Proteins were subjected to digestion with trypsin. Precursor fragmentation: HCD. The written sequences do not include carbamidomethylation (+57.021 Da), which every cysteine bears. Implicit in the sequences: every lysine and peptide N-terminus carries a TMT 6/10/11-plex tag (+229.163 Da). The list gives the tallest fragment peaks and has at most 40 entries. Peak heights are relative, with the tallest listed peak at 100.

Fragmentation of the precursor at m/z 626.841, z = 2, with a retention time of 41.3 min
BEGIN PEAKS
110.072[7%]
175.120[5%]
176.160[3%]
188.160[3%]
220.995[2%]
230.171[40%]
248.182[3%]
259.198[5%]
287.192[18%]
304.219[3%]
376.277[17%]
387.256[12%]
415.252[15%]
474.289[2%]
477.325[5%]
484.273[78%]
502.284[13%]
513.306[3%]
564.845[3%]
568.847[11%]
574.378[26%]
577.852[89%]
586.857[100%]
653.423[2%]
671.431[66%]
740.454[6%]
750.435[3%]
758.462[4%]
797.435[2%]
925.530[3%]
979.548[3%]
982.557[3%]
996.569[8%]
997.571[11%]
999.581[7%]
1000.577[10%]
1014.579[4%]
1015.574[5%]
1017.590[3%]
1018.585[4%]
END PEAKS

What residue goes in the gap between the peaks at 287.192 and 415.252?
The spacing comes out at 128.060. That corresponds to glutamine (Q), residue mass 128.059.

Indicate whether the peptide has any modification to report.
Yes, phosphorylation on S3.

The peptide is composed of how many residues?
Number of residues: 7.

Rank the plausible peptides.
GQS[Phospho]PPTK
How sure: secure

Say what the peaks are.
{"577.852": "parent-H3PO4²⁺", "484.273": "b3-H3PO4", "671.431": "y4", "230.171": "tag ion", "574.378": "y3", "287.192": "b1", "376.277": "y1", "415.252": "b2", "387.256": "a2", "740.454": "y5-H3PO4", "259.198": "a1", "477.325": "y2", "653.423": "y4-H2O"}

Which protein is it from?
Misshapen-like kinase 1 (Mink1, Q9JM52), residues 901 to 907.

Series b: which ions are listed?
b1 and b2.

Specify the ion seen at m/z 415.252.
m/z: 415.252 | Ion: b2 | Description: the first 2 residues (GQ), charge 1+